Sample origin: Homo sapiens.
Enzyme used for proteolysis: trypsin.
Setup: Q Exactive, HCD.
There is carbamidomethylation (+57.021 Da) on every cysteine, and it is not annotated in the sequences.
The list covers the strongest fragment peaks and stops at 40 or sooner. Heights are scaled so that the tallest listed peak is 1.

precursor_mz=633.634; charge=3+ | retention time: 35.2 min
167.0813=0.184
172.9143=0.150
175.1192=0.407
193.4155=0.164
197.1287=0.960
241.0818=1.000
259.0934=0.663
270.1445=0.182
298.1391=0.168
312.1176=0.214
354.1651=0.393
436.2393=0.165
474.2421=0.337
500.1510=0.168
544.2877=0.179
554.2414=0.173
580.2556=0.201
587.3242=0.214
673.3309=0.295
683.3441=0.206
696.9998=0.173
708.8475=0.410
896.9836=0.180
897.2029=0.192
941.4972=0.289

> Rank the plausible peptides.
(pyro)-QLEEAEEESQRINANR
P(correct): 98%

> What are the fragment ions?
175.1192 = y1 | 197.1287 = a2 | 241.0818 = int. EE-H2O | 259.0934 = int. EE | 354.1651 = b3 | 436.2393 = y7^2+ | 474.2421 = y4 | 544.2877 = y9^2+ | 554.2414 = b5 | 587.3242 = y5 | 673.3309 = y11^2+ | 708.8475 = y12^2+ | 941.4972 = y8-NH3

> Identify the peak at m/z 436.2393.
It is y7^2+ at m/z 436.2393: the last 7 residues (QRINANR), charge 2+.

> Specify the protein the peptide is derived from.
Myosin-11 (MYH11, P35749), residues 1885 to 1900.

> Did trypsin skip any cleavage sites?
1, on the C-terminal side of R11.